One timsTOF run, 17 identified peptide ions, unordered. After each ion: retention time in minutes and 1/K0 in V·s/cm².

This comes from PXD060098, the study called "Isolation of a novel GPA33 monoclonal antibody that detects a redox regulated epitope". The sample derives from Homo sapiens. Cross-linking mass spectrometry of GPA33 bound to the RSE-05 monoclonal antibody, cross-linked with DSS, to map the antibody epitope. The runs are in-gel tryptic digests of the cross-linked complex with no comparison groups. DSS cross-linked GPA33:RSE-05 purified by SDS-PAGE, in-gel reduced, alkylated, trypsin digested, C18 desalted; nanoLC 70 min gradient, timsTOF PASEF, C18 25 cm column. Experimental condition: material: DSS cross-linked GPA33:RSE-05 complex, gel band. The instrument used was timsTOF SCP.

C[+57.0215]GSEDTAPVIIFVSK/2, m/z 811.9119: 57.3 min, 1/K0 1.040
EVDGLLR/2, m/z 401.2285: 33.2 min, 1/K0 0.775
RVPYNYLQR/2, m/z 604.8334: 31.3 min, 1/K0 0.922
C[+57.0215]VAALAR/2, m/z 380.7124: 23.0 min, 1/K0 0.768
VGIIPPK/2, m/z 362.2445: 32.0 min, 1/K0 0.717
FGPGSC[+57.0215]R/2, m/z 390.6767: 17.3 min, 1/K0 0.740
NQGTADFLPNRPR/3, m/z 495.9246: 32.5 min, 1/K0 0.800
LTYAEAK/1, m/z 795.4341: 19.1 min, 1/K0 1.334
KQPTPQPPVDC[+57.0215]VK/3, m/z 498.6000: 26.8 min, 1/K0 0.779
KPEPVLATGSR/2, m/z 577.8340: 21.7 min, 1/K0 0.878
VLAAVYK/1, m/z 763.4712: 28.7 min, 1/K0 1.324
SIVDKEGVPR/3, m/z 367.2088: 24.5 min, 1/K0 0.731
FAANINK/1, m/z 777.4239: 23.2 min, 1/K0 1.302
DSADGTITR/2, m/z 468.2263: 15.2 min, 1/K0 0.801
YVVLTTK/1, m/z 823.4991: 29.5 min, 1/K0 1.358
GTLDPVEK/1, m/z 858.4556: 24.6 min, 1/K0 1.351
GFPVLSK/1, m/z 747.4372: 38.4 min, 1/K0 1.292